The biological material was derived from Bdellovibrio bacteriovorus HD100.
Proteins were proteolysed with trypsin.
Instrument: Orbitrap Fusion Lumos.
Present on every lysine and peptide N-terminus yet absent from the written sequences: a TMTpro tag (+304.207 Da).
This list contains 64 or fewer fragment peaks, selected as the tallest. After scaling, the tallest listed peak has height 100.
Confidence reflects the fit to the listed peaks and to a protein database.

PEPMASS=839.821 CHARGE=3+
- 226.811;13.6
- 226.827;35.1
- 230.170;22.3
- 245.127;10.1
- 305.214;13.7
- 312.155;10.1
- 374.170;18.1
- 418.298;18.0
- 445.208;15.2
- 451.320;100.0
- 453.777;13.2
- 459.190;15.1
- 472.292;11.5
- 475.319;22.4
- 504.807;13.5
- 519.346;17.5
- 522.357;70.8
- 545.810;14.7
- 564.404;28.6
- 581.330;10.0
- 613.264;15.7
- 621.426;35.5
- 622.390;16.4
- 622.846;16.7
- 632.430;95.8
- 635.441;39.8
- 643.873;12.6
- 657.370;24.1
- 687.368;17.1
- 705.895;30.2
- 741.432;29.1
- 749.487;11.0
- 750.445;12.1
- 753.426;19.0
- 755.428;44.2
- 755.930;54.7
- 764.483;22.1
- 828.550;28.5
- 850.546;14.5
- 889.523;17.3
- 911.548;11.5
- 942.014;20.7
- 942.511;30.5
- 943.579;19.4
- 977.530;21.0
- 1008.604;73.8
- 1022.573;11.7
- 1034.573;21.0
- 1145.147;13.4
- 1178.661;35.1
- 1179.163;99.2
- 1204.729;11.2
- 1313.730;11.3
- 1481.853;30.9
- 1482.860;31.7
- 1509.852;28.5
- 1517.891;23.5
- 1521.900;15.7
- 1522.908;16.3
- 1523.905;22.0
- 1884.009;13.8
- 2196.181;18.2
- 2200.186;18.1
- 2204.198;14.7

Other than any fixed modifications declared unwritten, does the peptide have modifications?
No modification to report.

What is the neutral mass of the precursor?
2516.441 Da, i.e. (m/z − 1.00728) × 3.

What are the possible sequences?
#1 GIFQRPYFPVPFEALK - 98%

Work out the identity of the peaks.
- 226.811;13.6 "n/a"
- 226.827;35.1 "n/a"
- 230.170;22.3 "n/a"
- 245.127;10.1 "n/a"
- 305.214;13.7 "tag ion"
- 312.155;10.1 "n/a"
- 374.170;18.1 "internal-PFE"
- 418.298;18.0 "n/a"
- 445.208;15.2 "internal-PFEA"
- 451.320;100.0 "y1"
- 453.777;13.2 "b5++"
- 459.190;15.1 "n/a"
- 472.292;11.5 "n/a"
- 475.319;22.4 "b2"
- 504.807;13.5 "y6++"
- 519.346;17.5 "n/a"
- 522.357;70.8 "n/a"
- 545.810;14.7 "n/a"
- 564.404;28.6 "y2"
- 581.330;10.0 "n/a"
- 613.264;15.7 "n/a"
- 621.426;35.5 "n/a"
- 622.390;16.4 "b3"
- 622.846;16.7 "n/a"
- 632.430;95.8 "n/a"
- 635.441;39.8 "y3"
- 643.873;12.6 "n/a"
- 657.370;24.1 "b8++"
- 687.368;17.1 "n/a"
- 705.895;30.2 "b9++"
- 741.432;29.1 "n/a"
- 749.487;11.0 "n/a"
- 750.445;12.1 "b4"
- 753.426;19.0 "n/a"
- 755.428;44.2 "b10++"
- 755.930;54.7 "b10++ 13C"
- 764.483;22.1 "y4"
- 828.550;28.5 "n/a"
- 850.546;14.5 "n/a"
- 889.523;17.3 "b5-NH3"
- 911.548;11.5 "y5"
- 942.014;20.7 "b13++"
- 942.511;30.5 "b13++ 13C"
- 943.579;19.4 "n/a"
- 977.530;21.0 "b14++"
- 1008.604;73.8 "y6"
- 1022.573;11.7 "n/a"
- 1034.573;21.0 "n/a"
- 1145.147;13.4 "n/a"
- 1178.661;35.1 "n/a"
- 1179.163;99.2 "n/a"
- 1204.729;11.2 "y8"
- 1313.730;11.3 "b8"
- 1481.853;30.9 "a10"
- 1482.860;31.7 "a10 13C"
- 1509.852;28.5 "b10"
- 1517.891;23.5 "n/a"
- 1521.900;15.7 "n/a"
- 1522.908;16.3 "n/a"
- 1523.905;22.0 "n/a"
- 1884.009;13.8 "n/a"
- 2196.181;18.2 "n/a"
- 2200.186;18.1 "n/a"
- 2204.198;14.7 "n/a"
Probably co-isolated: LTIPVDM[+15.9949]ATEFMTQVAK [z=3] - b2 at 519.346; y2 at 522.357; y3 at 621.426; b3 at 632.430; y4 at 749.487; b5 at 828.550; b6 at 943.579